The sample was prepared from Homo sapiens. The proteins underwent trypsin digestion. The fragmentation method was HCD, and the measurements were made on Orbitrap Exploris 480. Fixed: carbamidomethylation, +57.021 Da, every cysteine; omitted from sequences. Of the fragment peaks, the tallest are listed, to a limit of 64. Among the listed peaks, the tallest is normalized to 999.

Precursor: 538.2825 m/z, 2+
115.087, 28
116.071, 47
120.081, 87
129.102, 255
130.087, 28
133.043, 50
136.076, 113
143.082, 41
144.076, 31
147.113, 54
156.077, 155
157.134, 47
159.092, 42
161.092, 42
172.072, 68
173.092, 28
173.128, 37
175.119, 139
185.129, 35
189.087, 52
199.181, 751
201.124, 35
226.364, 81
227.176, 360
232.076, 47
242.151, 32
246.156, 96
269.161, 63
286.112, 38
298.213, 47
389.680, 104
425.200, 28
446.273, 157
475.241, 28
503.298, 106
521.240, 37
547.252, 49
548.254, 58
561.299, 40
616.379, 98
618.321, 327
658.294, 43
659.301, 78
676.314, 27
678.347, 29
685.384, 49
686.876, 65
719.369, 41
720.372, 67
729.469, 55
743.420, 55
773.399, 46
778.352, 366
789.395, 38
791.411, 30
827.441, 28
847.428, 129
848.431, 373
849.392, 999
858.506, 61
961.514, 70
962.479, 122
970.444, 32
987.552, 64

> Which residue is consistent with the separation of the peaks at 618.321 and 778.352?
A gap of 160.031 fits cysteine (C) with carbamidomethylation, residue mass 160.031.

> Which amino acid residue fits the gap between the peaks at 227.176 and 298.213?
For a gap of 71.037, the match is alanine (A), with residue mass 71.037.

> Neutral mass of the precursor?
Subtract 1.00728 from the m/z and multiply the result by 2: 1074.550 Da.

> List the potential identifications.
LLACGDGTLR
Match confidence: high, 99%

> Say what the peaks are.
y8 = 849.392; a2 = 199.181; y7 = 778.352; b2 = 227.176; y6 = 618.321; y4 = 446.273; y1 = 175.119; y9 = 962.479; y7(2+) = 389.680; imm. C(cam) = 133.043; b3 = 298.213; LA-CO internal = 157.134; AC internal = 232.076; y5 = 561.299; LA internal = 185.129; y8(2+) = 425.200

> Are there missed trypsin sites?
No, none.

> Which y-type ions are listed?
y1, y4, y5, y6, y7, y8 and y9.